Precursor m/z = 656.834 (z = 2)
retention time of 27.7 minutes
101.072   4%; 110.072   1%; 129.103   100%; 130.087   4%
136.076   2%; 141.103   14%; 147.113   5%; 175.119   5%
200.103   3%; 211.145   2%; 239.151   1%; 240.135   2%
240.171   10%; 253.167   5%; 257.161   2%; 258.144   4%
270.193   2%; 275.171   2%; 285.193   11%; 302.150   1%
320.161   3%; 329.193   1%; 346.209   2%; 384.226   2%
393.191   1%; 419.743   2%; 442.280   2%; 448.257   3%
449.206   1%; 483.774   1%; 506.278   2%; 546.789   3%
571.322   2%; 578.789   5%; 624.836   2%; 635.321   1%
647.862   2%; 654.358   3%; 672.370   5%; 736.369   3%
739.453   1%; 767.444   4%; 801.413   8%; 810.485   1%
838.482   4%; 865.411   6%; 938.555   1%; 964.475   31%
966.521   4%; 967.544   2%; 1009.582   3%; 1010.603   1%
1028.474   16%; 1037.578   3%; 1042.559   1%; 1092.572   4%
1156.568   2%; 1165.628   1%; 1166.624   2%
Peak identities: 129.103: a1+; 136.076: imm. Y; 175.119: y1+; 285.193: b2+; 329.193: y3-CH4SO+; 393.191: y3+; 442.280: y4-CH4SO+; 448.257: b3+; 506.278: y4+; 546.789: y9-CH4SO++; 571.322: y5-CH4SO+; 578.789: y9++; 624.836: precursor-CH4SO++; 635.321: y5+; 672.370: y6-CH4SO+; 736.369: y6+; 801.413: y7-CH4SO+; 865.411: y7+; 964.475: y8-CH4SO+; 1028.474: y8+; 1092.572: y9-CH4SO+; 1156.568: y9+
Best candidate: (cam)-VKYETELAM(ox)R (prob. 85%) or another sequence or form (prob. 15%)
Formula: C56H93N15O19S; Share of listed intensity explained: 67%; Bonds covered: 8 of 9; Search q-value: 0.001; Stretches of unproven order: A8-M9

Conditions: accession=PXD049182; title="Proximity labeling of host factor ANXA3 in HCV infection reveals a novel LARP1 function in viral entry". Conditions of this sample: organism: Homo sapiens; hepatitis C virus; strain: Huh7.5; material: cell lysate streptavidin pull-down; extract: biotinylated proteins, streptavidin enrichment, in-gel trypsin digest. Proteolytic enzyme: trypsin. Spectra from Q Exactive, fragmentation method HCD.